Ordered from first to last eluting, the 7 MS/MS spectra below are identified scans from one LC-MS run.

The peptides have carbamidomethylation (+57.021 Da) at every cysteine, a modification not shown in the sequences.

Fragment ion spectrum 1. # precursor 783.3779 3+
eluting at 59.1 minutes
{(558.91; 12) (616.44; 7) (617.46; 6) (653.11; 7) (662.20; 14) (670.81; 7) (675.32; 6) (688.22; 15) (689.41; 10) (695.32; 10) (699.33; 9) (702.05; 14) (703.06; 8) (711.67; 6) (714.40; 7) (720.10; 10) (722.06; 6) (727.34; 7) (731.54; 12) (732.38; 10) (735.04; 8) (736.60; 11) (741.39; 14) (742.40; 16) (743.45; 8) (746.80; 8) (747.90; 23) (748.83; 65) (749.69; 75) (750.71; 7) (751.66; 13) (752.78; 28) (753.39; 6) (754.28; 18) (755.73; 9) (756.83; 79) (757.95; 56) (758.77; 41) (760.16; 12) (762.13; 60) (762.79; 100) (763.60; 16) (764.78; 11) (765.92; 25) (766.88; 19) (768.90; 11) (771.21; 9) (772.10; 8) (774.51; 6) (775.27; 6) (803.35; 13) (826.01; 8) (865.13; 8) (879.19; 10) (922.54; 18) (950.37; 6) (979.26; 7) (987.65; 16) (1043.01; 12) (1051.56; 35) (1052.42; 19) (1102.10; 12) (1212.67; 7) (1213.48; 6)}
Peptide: M[Oxidation]VEEGHFAAEDIASRVESLNK (prob. 90%)
Mods: oxidation on M1; Precursor mass error: +0.2 ppm; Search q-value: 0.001; Order not fixed by the main ion series: M1-V2, G5-H6, F7-E10, I12-S14, R15-K21
Assigned peaks:
{(558.91; 12)(y10²⁺) (616.44; 7)(y11²⁺) (617.46; 6)(?) (653.11; 7)(?) (662.20; 14)(?) (670.81; 7)(?) (675.32; 6)(?) (688.22; 15)(?) (689.41; 10)(?) (695.32; 10)(?) (699.33; 9)(b6) (702.05; 14)(?) (703.06; 8)(?) (711.67; 6)(?) (714.40; 7)(?) (720.10; 10)(?) (722.06; 6)(?) (727.34; 7)(?) (731.54; 12)(?) (732.38; 10)(?) (735.04; 8)(?) (736.60; 11)(?) (741.39; 14)(?) (742.40; 16)(?) (743.45; 8)(?) (746.80; 8)(?) (747.90; 23)(?) (748.83; 65)(?) (749.69; 75)(?) (750.71; 7)(?) (751.66; 13)(?) (752.78; 28)(b14²⁺) (753.39; 6)(?) (754.28; 18)(?) (755.73; 9)(?) (756.83; 79)(?) (757.95; 56)(?) (758.77; 41)(?) (760.16; 12)(?) (762.13; 60)(?) (762.79; 100)(?) (763.60; 16)(?) (764.78; 11)(?) (765.92; 25)(?) (766.88; 19)(?) (768.90; 11)(?) (771.21; 9)(?) (772.10; 8)(?) (774.51; 6)(?) (775.27; 6)(?) (803.35; 13)(?) (826.01; 8)(?) (865.13; 8)(?) (879.19; 10)(?) (922.54; 18)(y17²⁺) (950.37; 6)(?) (979.26; 7)(?) (987.65; 16)(?) (1043.01; 12)(?) (1051.56; 35)(y19²⁺) (1052.42; 19)(?) (1102.10; 12)(?) (1212.67; 7)(?) (1213.48; 6)(?)}

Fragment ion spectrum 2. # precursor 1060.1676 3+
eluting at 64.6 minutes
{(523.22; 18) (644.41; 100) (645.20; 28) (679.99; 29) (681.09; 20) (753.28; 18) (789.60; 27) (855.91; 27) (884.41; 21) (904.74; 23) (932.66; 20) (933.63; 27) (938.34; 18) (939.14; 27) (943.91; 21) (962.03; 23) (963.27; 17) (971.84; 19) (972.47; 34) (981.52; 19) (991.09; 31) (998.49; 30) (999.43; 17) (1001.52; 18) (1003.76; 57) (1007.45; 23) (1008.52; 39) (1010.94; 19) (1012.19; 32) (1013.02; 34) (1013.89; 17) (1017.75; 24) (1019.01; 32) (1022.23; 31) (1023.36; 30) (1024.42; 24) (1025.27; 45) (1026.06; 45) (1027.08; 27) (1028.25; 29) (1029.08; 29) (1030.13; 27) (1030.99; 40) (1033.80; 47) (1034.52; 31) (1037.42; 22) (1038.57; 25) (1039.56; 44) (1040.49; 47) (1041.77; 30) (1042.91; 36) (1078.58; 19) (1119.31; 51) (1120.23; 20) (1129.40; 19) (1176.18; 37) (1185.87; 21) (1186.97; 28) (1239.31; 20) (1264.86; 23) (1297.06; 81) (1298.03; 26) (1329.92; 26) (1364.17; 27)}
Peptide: AVTDSINQLITM[Oxidation]CTQQAPGQKECDNALR (prob. 90%)
Mods: oxidation on M12; Precursor mass error: -1.4 ppm; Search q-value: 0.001; Order not fixed by the main ion series: A1-V2, T3-I6, N7-L9, I10-T11, C13-Q16, P18-R28
Assigned peaks:
{(523.22; 18)(?) (644.41; 100)(y11²⁺) (645.20; 28)(?) (679.99; 29)(y12²⁺) (681.09; 20)(?) (753.28; 18)(?) (789.60; 27)(?) (855.91; 27)(?) (884.41; 21)(?) (904.74; 23)(?) (932.66; 20)(?) (933.63; 27)(?) (938.34; 18)(y16²⁺) (939.14; 27)(?) (943.91; 21)(?) (962.03; 23)(?) (963.27; 17)(?) (971.84; 19)(?) (972.47; 34)(?) (981.52; 19)(?) (991.09; 31)(?) (998.49; 30)(?) (999.43; 17)(?) (1001.52; 18)(?) (1003.76; 57)(y26³⁺) (1007.45; 23)(?) (1008.52; 39)(?) (1010.94; 19)(?) (1012.19; 32)(y17²⁺) (1013.02; 34)(?) (1013.89; 17)(?) (1017.75; 24)(?) (1019.01; 32)(?) (1022.23; 31)(?) (1023.36; 30)(?) (1024.42; 24)(?) (1025.27; 45)(?) (1026.06; 45)(?) (1027.08; 27)(?) (1028.25; 29)(?) (1029.08; 29)(?) (1030.13; 27)(?) (1030.99; 40)(?) (1033.80; 47)(?) (1034.52; 31)(?) (1037.42; 22)(?) (1038.57; 25)(b10-NH3) (1039.56; 44)(?) (1040.49; 47)(?) (1041.77; 30)(?) (1042.91; 36)(?) (1078.58; 19)(b20-H2O²⁺) (1119.31; 51)(y19²⁺) (1120.23; 20)(?) (1129.40; 19)(?) (1176.18; 37)(?) (1185.87; 21)(?) (1186.97; 28)(?) (1239.31; 20)(?) (1264.86; 23)(?) (1297.06; 81)(y22²⁺) (1298.03; 26)(?) (1329.92; 26)(?) (1364.17; 27)(?)}

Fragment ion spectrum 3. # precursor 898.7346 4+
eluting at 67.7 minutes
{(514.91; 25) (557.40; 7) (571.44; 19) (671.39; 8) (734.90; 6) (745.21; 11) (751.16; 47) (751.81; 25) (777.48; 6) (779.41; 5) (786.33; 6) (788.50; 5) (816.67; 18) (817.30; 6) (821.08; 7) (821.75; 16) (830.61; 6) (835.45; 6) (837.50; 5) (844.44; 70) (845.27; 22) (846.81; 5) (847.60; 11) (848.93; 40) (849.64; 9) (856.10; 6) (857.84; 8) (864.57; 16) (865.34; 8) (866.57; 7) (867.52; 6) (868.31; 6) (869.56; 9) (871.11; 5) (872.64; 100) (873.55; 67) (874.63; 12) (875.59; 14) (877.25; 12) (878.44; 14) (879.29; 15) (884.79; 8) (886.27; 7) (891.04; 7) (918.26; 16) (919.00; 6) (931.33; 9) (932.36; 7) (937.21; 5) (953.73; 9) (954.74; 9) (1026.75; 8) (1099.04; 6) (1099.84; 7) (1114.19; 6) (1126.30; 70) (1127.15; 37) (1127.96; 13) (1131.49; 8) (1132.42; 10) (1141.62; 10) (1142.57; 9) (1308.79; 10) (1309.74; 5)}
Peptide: LSPPPPPPPPPGPLPTFAPVINAEPQRPLEQESK (prob. 90%)
Mods: none; Precursor mass error: -1.2 ppm; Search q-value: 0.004; Order not fixed by the main ion series: L1-P10, P11-L14, P15-F17, V20-R27, P28-K34
Assigned peaks:
{(514.91; 25)(?) (557.40; 7)(?) (571.44; 19)(b6-H2O) (671.39; 8)(?) (734.90; 6)(?) (745.21; 11)(?) (751.16; 47)(y20³⁺) (751.81; 25)(?) (777.48; 6)(?) (779.41; 5)(?) (786.33; 6)(?) (788.50; 5)(?) (816.67; 18)(?) (817.30; 6)(?) (821.08; 7)(?) (821.75; 16)(?) (830.61; 6)(y7) (835.45; 6)(?) (837.50; 5)(?) (844.44; 70)(b17²⁺) (845.27; 22)(?) (846.81; 5)(?) (847.60; 11)(?) (848.93; 40)(?) (849.64; 9)(?) (856.10; 6)(?) (857.84; 8)(?) (864.57; 16)(?) (865.34; 8)(?) (866.57; 7)(?) (867.52; 6)(?) (868.31; 6)(?) (869.56; 9)(y15²⁺) (871.11; 5)(?) (872.64; 100)(y24³⁺) (873.55; 67)(?) (874.63; 12)(?) (875.59; 14)(?) (877.25; 12)(?) (878.44; 14)(?) (879.29; 15)(?) (884.79; 8)(?) (886.27; 7)(?) (891.04; 7)(?) (918.26; 16)(y16²⁺) (919.00; 6)(?) (931.33; 9)(?) (932.36; 7)(?) (937.21; 5)(?) (953.73; 9)(y17²⁺) (954.74; 9)(?) (1026.75; 8)(?) (1099.04; 6)(?) (1099.84; 7)(?) (1114.19; 6)(?) (1126.30; 70)(y20²⁺) (1127.15; 37)(?) (1127.96; 13)(?) (1131.49; 8)(b12 or y32³⁺) (1132.42; 10)(?) (1141.62; 10)(?) (1142.57; 9)(?) (1308.79; 10)(?) (1309.74; 5)(?)}

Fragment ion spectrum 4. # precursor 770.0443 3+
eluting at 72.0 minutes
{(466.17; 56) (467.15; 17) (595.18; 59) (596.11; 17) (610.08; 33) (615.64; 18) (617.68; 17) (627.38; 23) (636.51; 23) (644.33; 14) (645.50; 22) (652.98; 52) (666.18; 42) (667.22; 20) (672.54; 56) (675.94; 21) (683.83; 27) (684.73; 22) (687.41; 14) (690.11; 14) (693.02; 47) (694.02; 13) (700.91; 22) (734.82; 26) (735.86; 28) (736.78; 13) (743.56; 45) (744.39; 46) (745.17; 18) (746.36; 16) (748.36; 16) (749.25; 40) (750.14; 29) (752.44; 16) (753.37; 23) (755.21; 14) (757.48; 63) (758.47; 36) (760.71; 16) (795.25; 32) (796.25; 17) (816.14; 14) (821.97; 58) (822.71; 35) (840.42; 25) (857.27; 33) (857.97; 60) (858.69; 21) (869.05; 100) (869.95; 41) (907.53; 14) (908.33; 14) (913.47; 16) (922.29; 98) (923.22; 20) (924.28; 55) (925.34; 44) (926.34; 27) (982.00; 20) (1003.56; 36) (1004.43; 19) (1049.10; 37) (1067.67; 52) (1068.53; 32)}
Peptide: LVSDINRAWESLEEAEYQR (prob. 99%)
Mods: none; Precursor mass error: -0.9 ppm; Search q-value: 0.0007; Order not fixed by the main ion series: L1-S11
Assigned peaks:
{(466.17; 56)(y3) (467.15; 17)(y3 isotope) (595.18; 59)(y4) (596.11; 17)(y4 isotope) (610.08; 33)(?) (615.64; 18)(?) (617.68; 17)(?) (627.38; 23)(y10²⁺ or b11-H2O²⁺) (636.51; 23)(b11²⁺) (644.33; 14)(?) (645.50; 22)(?) (652.98; 52)(?) (666.18; 42)(y5) (667.22; 20)(y5 isotope) (672.54; 56)(?) (675.94; 21)(?) (683.83; 27)(?) (684.73; 22)(?) (687.41; 14)(?) (690.11; 14)(?) (693.02; 47)(b12²⁺) (694.02; 13)(?) (700.91; 22)(?) (734.82; 26)(?) (735.86; 28)(?) (736.78; 13)(?) (743.56; 45)(?) (744.39; 46)(?) (745.17; 18)(?) (746.36; 16)(?) (748.36; 16)(?) (749.25; 40)(?) (750.14; 29)(?) (752.44; 16)(?) (753.37; 23)(?) (755.21; 14)(?) (757.48; 63)(b13²⁺) (758.47; 36)(?) (760.71; 16)(?) (795.25; 32)(y6) (796.25; 17)(y6 isotope) (816.14; 14)(?) (821.97; 58)(b14²⁺) (822.71; 35)(?) (840.42; 25)(?) (857.27; 33)(b15²⁺) (857.97; 60)(?) (858.69; 21)(?) (869.05; 100)(?) (869.95; 41)(?) (907.53; 14)(?) (908.33; 14)(?) (913.47; 16)(?) (922.29; 98)(b16²⁺) (923.22; 20)(?) (924.28; 55)(y7) (925.34; 44)(?) (926.34; 27)(?) (982.00; 20)(?) (1003.56; 36)(b17²⁺) (1004.43; 19)(?) (1049.10; 37)(?) (1067.67; 52)(b18²⁺) (1068.53; 32)(?)}

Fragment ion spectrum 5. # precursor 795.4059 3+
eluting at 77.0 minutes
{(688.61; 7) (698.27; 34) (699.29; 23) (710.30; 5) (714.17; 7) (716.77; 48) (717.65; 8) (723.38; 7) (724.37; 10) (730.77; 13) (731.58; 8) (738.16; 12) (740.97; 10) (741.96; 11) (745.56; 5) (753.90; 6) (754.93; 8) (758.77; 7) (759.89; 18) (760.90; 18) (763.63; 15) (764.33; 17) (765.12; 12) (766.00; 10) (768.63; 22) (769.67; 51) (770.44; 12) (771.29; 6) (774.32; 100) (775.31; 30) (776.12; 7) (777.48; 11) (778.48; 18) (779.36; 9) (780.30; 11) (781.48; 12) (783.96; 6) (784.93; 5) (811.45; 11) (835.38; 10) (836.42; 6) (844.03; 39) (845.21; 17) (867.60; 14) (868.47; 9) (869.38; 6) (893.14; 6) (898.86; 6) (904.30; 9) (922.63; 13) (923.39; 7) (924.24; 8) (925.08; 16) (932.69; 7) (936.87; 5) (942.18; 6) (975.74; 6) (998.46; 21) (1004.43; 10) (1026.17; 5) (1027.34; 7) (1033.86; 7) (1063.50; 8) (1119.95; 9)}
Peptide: FGNAFLNRFMCSQLPNQVLK (prob. 99%)
Mods: only the fixed ones; Precursor mass error: +1.2 ppm; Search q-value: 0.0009; Order not fixed by the main ion series: F1-N7, R8-S12, P15-K20
Assigned peaks:
{(688.61; 7)(?) (698.27; 34)(y6) (699.29; 23)(?) (710.30; 5)(?) (714.17; 7)(?) (716.77; 48)(?) (717.65; 8)(?) (723.38; 7)(b12²⁺) (724.37; 10)(?) (730.77; 13)(?) (731.58; 8)(?) (738.16; 12)(?) (740.97; 10)(?) (741.96; 11)(?) (745.56; 5)(?) (753.90; 6)(?) (754.93; 8)(?) (758.77; 7)(?) (759.89; 18)(?) (760.90; 18)(?) (763.63; 15)(?) (764.33; 17)(b7) (765.12; 12)(?) (766.00; 10)(?) (768.63; 22)(?) (769.67; 51)(?) (770.44; 12)(?) (771.29; 6)(?) (774.32; 100)(?) (775.31; 30)(?) (776.12; 7)(?) (777.48; 11)(?) (778.48; 18)(?) (779.36; 9)(?) (780.30; 11)(?) (781.48; 12)(?) (783.96; 6)(?) (784.93; 5)(?) (811.45; 11)(y7) (835.38; 10)(?) (836.42; 6)(?) (844.03; 39)(b14²⁺) (845.21; 17)(?) (867.60; 14)(?) (868.47; 9)(?) (869.38; 6)(?) (893.14; 6)(?) (898.86; 6)(?) (904.30; 9)(?) (922.63; 13)(?) (923.39; 7)(?) (924.24; 8)(?) (925.08; 16)(?) (932.69; 7)(?) (936.87; 5)(?) (942.18; 6)(?) (975.74; 6)(?) (998.46; 21)(?) (1004.43; 10)(?) (1026.17; 5)(?) (1027.34; 7)(?) (1033.86; 7)(?) (1063.50; 8)(?) (1119.95; 9)(?)}

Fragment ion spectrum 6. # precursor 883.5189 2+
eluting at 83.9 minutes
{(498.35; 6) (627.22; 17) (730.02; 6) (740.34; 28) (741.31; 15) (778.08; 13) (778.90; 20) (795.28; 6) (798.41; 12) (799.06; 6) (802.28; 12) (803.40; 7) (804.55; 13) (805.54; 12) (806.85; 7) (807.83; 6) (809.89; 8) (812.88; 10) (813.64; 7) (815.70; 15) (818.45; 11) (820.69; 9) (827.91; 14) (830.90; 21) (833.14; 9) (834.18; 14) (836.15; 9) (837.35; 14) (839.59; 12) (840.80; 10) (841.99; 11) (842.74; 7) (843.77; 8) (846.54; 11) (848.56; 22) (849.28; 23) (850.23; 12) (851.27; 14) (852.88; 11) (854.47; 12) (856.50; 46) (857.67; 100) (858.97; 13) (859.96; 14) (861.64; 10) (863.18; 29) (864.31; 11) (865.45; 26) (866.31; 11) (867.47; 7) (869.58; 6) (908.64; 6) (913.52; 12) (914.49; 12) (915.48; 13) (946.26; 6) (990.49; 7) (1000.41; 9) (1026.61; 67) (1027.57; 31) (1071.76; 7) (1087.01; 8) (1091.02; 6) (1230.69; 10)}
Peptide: IEIAEAIPAEGLVSILK (prob. 90%)
Mods: none; Precursor mass error: -0.3 ppm; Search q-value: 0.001; Order not fixed by the main ion series: I1-A6, E10-K17
Assigned peaks:
{(498.35; 6)(?) (627.22; 17)(b6) (730.02; 6)(?) (740.34; 28)(b7) (741.31; 15)(b7 isotope) (778.08; 13)(?) (778.90; 20)(?) (795.28; 6)(?) (798.41; 12)(?) (799.06; 6)(?) (802.28; 12)(?) (803.40; 7)(?) (804.55; 13)(?) (805.54; 12)(?) (806.85; 7)(?) (807.83; 6)(?) (809.89; 8)(?) (812.88; 10)(?) (813.64; 7)(?) (815.70; 15)(?) (818.45; 11)(?) (820.69; 9)(?) (827.91; 14)(?) (830.90; 21)(?) (833.14; 9)(?) (834.18; 14)(?) (836.15; 9)(?) (837.35; 14)(b8) (839.59; 12)(?) (840.80; 10)(?) (841.99; 11)(?) (842.74; 7)(?) (843.77; 8)(?) (846.54; 11)(?) (848.56; 22)(?) (849.28; 23)(?) (850.23; 12)(?) (851.27; 14)(?) (852.88; 11)(?) (854.47; 12)(?) (856.50; 46)(?) (857.67; 100)(?) (858.97; 13)(?) (859.96; 14)(?) (861.64; 10)(?) (863.18; 29)(?) (864.31; 11)(?) (865.45; 26)(?) (866.31; 11)(?) (867.47; 7)(?) (869.58; 6)(?) (908.64; 6)(b9) (913.52; 12)(?) (914.49; 12)(?) (915.48; 13)(?) (946.26; 6)(?) (990.49; 7)(?) (1000.41; 9)(?) (1026.61; 67)(y10) (1027.57; 31)(y10 isotope) (1071.76; 7)(?) (1087.01; 8)(?) (1091.02; 6)(?) (1230.69; 10)(?)}

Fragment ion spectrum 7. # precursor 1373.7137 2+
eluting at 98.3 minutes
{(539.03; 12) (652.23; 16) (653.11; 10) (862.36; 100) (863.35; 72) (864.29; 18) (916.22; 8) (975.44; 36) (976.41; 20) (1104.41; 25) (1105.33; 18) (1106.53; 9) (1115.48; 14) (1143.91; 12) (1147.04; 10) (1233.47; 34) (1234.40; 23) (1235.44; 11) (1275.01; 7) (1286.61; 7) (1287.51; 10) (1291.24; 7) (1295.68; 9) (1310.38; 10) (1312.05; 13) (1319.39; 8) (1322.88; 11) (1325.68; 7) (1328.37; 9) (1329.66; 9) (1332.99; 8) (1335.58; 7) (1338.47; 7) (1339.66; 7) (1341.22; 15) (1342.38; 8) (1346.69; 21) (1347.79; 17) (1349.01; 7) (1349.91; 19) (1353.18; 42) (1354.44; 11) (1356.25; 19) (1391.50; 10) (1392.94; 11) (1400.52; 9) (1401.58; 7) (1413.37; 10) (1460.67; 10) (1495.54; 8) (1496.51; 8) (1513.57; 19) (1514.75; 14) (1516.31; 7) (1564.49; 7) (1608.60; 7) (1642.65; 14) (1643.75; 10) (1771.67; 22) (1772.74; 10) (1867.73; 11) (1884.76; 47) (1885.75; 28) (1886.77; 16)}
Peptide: AQIVFEDLNQELLEELPILYNSR (prob. 90%)
Mods: none; Precursor mass error: -3.5 ppm; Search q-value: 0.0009; Order not fixed by the main ion series: Q2-L8, N9-E11, P17-I18, Y20-R23
Assigned peaks:
{(539.03; 12)(y4) (652.23; 16)(y5) (653.11; 10)(?) (862.36; 100)(y7) (863.35; 72)(?) (864.29; 18)(?) (916.22; 8)(b8) (975.44; 36)(y8) (976.41; 20)(y8 isotope) (1104.41; 25)(y9) (1105.33; 18)(y9 isotope) (1106.53; 9)(?) (1115.48; 14)(?) (1143.91; 12)(?) (1147.04; 10)(?) (1233.47; 34)(y10) (1234.40; 23)(y10 isotope) (1235.44; 11)(?) (1275.01; 7)(?) (1286.61; 7)(?) (1287.51; 10)(b11) (1291.24; 7)(?) (1295.68; 9)(?) (1310.38; 10)(?) (1312.05; 13)(?) (1319.39; 8)(?) (1322.88; 11)(?) (1325.68; 7)(?) (1328.37; 9)(?) (1329.66; 9)(?) (1332.99; 8)(?) (1335.58; 7)(?) (1338.47; 7)(y22²⁺) (1339.66; 7)(?) (1341.22; 15)(?) (1342.38; 8)(?) (1346.69; 21)(y11) (1347.79; 17)(y11 isotope) (1349.01; 7)(?) (1349.91; 19)(?) (1353.18; 42)(?) (1354.44; 11)(?) (1356.25; 19)(?) (1391.50; 10)(?) (1392.94; 11)(?) (1400.52; 9)(b12) (1401.58; 7)(b12 isotope) (1413.37; 10)(?) (1460.67; 10)(?) (1495.54; 8)(b13-H2O) (1496.51; 8)(b13-H2O isotope) (1513.57; 19)(b13) (1514.75; 14)(b13 isotope) (1516.31; 7)(?) (1564.49; 7)(?) (1608.60; 7)(?) (1642.65; 14)(b14) (1643.75; 10)(b14 isotope) (1771.67; 22)(b15) (1772.74; 10)(b15 isotope) (1867.73; 11)(b16-NH3) (1884.76; 47)(b16) (1885.75; 28)(b16 isotope) (1886.77; 16)(?)}

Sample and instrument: Protease used: trypsin. For these spectra the fragmentation method was CID. Fragment tolerance: 0.5 m/z.